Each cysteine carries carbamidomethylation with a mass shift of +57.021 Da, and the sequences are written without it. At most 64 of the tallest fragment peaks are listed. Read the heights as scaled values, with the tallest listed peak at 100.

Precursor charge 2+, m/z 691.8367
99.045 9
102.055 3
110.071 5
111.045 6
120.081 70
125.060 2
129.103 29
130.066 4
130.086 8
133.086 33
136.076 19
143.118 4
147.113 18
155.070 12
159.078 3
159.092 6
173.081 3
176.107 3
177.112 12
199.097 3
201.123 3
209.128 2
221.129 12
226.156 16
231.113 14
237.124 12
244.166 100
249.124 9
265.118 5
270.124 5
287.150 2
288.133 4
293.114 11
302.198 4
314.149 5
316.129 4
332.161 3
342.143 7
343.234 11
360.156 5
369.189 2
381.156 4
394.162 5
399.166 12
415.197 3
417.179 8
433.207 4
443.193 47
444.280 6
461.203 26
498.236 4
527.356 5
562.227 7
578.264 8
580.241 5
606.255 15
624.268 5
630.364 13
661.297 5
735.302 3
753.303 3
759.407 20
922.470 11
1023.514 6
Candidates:
* [-17.0265]-QTFTYEWTVPK (near certain)
Modified residues: cyclisation to pyroglutamate on the N-terminus; Chemical formula: C67H91N13O19; Mass error: +2.5 ppm; Explained intensity: 79%; Bond coverage: 8 of 10
Peaks accounted for:
99.045 9 unknown
102.055 3 immonium E
110.071 5 unknown
111.045 6 unknown
120.081 70 immonium F
125.060 2 unknown
129.103 29 y1-H2O
130.066 4 unknown
130.086 8 y1-NH3
133.086 33 unknown
136.076 19 immonium Y
143.118 4 unknown
147.113 18 y1
155.070 12 unknown
159.078 3 unknown
159.092 6 immonium W
173.081 3 unknown
176.107 3 unknown
177.112 12 unknown
199.097 3 unknown
201.123 3 int TV
209.128 2 unknown
221.129 12 int TF-CO
226.156 16 y2-H2O
231.113 14 int TF-H2O
237.124 12 int TY-CO
244.166 100 y2
249.124 9 int TF
265.118 5 int TY
270.124 5 int WT-H2O
287.150 2 unknown
288.133 4 int WT
293.114 11 int YE
302.198 4 unknown
314.149 5 unknown
316.129 4 int EW
332.161 3 a3
342.143 7 b3-H2O
343.234 11 y3
360.156 5 b3
369.189 2 unknown
381.156 4 unknown
394.162 5 int TYE
399.166 12 int EWT-H2O
415.197 3 unknown
417.179 8 int EWT
433.207 4 a4
443.193 47 b4-H2O
444.280 6 y4
461.203 26 b4
498.236 4 unknown
527.356 5 unknown
562.227 7 unknown
578.264 8 unknown
580.241 5 int TYEW
606.255 15 b5-H2O
624.268 5 b5
630.364 13 y5
661.297 5 unknown
735.302 3 b6-H2O
753.303 3 b6
759.407 20 y6
922.470 11 y7
1023.514 6 y8

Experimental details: Material from Ursus arctos arctos was analysed. EDTA plasma denatured with deoxycholate, reduced, alkylated, 50K MWCO filtration, permeate trypsin digested, StageTip desalted; nanoLC (C18, 60 min gradient) Q Exactive HF, data-dependent top-20 HCD, positive mode. Sample details: material: blood plasma (EDTA); extract: 50K MWCO filter permeate. Proteolysis: trypsin. The mass spectrometer used was Q Exactive HF, with HCD as the fragmentation method.